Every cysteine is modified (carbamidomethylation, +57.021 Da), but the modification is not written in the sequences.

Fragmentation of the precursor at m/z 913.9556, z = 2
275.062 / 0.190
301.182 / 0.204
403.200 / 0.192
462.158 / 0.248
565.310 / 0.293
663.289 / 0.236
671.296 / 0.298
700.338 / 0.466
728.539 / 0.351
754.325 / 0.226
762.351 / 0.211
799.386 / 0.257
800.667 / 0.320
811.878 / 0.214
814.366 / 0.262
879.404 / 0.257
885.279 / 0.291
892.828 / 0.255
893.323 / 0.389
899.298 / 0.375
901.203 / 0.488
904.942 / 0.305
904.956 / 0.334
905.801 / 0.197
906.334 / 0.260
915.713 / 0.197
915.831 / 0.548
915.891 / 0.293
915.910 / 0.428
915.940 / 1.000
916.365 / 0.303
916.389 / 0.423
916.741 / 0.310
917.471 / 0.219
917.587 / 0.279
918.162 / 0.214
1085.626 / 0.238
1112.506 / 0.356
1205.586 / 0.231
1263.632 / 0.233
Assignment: GTAVVHGTIQTVNEDTGK
Chance of being right: 0.50
Interpreted peaks: y13 2+ 700.338; p-H2O 2+ 904.956; b6 565.310; y6 663.289; y11 1205.586; y7 762.351

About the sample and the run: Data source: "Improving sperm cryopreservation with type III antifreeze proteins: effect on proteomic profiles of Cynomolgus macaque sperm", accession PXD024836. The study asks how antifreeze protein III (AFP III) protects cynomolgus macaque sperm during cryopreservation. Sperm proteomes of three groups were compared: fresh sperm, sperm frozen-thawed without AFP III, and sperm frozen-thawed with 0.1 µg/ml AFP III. Sample details: organism: Macaca fascicularis; material: sperm. Digestion enzyme: trypsin. MS used: timsTOF Pro.